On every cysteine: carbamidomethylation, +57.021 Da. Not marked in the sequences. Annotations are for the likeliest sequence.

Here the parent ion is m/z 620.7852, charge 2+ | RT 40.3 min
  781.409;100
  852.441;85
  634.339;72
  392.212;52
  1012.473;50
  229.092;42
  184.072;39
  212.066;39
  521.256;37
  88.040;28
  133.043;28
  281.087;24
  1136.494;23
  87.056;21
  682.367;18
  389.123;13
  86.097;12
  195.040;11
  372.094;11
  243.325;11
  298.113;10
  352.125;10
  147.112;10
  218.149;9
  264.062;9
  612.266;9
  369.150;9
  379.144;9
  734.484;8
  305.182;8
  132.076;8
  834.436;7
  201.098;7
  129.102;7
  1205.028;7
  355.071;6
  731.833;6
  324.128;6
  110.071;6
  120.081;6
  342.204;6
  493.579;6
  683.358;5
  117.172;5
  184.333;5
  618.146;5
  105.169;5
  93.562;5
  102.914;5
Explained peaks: 781.409 (y7) | 852.441 (y8) | 634.339 (y6) | 392.212 (y4) | 1012.473 (y9) | 229.092 (b2) | 212.066 (b2-NH3) | 521.256 (y5) | 133.043 (C(cam) immonium) | 87.056 (a1) | 389.123 (b3) | 86.097 (L/I immonium) | 372.094 (b3-NH3) | 147.112 (y1) | 218.149 (y2) | 612.266 (p-NH3²⁺) | 379.144 (int CAF) | 305.182 (y3) | 834.436 (y8-H2O) | 201.098 (a2) | 129.102 (y1-H2O) | 120.081 (F immonium)
Peptide: NNCAFLESSAK - 0.99
Modifications: only the fixed ones
Formula: C51H81N15O19S
Theoretical neutral mass: 1239.5554 Da
Intensity explained: 69%
Cleavages seen: 9 of 10
Observed mass: 1239.556 Da

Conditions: Source species: Homo sapiens. Sample conditions: strain: HCA2-hTert; material: primary fibroblasts; genotype: wild type; treatment: heavy SILAC labeling (13C6 Arg, 13C6 Lys); time: 4 days of labeling; medium: SILAC MEM with 15% dialyzed FBS; setting: confluent quiescent culture; fraction: 3. The spectra were recorded with HCD fragmentation.